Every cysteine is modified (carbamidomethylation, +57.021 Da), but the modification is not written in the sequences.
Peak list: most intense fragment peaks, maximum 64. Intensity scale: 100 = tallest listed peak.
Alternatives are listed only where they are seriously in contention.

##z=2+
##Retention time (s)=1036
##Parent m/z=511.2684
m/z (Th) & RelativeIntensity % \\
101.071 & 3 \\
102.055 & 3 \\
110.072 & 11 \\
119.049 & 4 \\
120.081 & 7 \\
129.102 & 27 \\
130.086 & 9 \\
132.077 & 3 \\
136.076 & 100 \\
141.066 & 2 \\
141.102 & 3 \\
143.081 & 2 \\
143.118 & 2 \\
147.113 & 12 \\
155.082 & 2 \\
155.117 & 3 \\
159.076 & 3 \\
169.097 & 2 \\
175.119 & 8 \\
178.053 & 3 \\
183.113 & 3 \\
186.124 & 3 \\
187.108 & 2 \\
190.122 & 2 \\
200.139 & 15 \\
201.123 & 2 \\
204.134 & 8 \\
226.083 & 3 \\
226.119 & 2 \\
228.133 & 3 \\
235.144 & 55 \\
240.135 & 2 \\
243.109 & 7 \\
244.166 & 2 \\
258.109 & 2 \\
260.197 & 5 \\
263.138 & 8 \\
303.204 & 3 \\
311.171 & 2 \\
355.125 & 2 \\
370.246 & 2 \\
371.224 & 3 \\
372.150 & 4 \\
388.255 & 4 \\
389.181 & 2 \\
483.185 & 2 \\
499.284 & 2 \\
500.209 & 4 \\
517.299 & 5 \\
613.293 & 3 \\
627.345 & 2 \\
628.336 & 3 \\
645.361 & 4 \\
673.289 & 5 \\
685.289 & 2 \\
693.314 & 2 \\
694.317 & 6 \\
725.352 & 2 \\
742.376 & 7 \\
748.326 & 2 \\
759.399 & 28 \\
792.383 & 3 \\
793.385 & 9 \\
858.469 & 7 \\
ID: YVNQEQLK
Assignment confidence: 99%
Chemical formula: C45H72N12O15 | Mass error: -1.7 ppm | Matched intensity: 68% | Residues whose order the peaks leave open: none
Fragment ions:
ion	m/z
imm. Q	101.071
imm. E	102.055
y1-H2O	129.102
y1-NH3	130.086
imm. Y	136.076
y1	147.113
a2	235.144
internal-NQ	243.109
internal-QE	258.109
y2	260.197
b2	263.138
y3-H2O	370.246
internal-NQE	372.150
y3	388.255
y4-H2O	499.284
internal-NQEQ	500.209
y4	517.299
y5-H2O	627.345
y5-NH3	628.336
y5	645.361
y6-NH3	742.376
y6	759.399
y7	858.469

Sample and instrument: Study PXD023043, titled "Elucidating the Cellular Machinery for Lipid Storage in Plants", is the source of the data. The sample originates from Nicotiana benthamiana. Recorded for this sample: material: leaf GFP affinity capture eluate; extract: GFP-Trap pull-down, in-gel trypsin digest. Proteins were digested with trypsin. The measurements were made on Q Exactive.